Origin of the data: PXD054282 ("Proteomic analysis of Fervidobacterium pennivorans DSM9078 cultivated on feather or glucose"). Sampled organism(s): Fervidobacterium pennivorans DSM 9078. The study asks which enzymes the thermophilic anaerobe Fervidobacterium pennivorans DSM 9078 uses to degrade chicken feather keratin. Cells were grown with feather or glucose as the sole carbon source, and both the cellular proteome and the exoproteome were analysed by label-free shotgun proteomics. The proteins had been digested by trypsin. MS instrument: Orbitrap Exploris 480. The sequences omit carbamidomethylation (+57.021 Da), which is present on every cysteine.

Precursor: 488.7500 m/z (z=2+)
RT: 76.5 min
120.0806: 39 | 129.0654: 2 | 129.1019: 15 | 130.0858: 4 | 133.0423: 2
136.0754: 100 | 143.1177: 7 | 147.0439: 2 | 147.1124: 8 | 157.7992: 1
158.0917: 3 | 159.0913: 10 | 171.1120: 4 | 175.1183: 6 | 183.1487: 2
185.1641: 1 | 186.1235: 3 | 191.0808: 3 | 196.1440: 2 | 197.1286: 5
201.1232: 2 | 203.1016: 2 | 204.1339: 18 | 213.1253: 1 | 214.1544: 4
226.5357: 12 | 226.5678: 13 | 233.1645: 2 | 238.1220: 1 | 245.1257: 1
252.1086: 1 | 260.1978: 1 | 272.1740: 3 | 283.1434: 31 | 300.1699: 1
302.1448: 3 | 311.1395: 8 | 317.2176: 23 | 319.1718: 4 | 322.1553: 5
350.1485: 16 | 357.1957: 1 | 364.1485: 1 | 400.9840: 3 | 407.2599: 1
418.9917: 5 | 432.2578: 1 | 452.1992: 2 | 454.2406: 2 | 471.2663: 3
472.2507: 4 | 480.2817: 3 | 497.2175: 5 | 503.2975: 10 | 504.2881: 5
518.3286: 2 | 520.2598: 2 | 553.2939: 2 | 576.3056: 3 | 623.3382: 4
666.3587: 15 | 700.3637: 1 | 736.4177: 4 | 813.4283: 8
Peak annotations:
m/z 147.1124: y1+
m/z 204.1339: y2+
m/z 317.2176: y3+
m/z 503.2975: y4+
m/z 666.3587: y5+
m/z 813.4283: y6+
m/z 311.1395: b2+
m/z 129.1019: y1-H2O+
m/z 130.0858: y1-NH3+
m/z 186.1235: y2-H2O+
m/z 283.1434: a2+
m/z 143.1177: LG-CO internal
m/z 171.1120: LG internal
m/z 272.1740: WL-CO internal
m/z 300.1699: WL internal
m/z 322.1553: YW-CO internal
m/z 350.1485: YW internal
m/z 497.2175: FYW internal
m/z 120.0806: Imm-F
m/z 136.0754: Imm-Y
m/z 159.0913: Imm-W
Sequences that fit:
1. YFYWLGK (prob. 0.99)
Mods: none | Elemental formula: C52H65N9O10 | Calculated monoisotopic mass: 975.4854 Da | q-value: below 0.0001 | Source protein: ABC-type dipeptide/oligopeptide/nickel transport system, permease component (Ferpe_1838, H9UEE6) | Precursor neutral mass: 975.485 Da | Order not fixed by the main ion series: none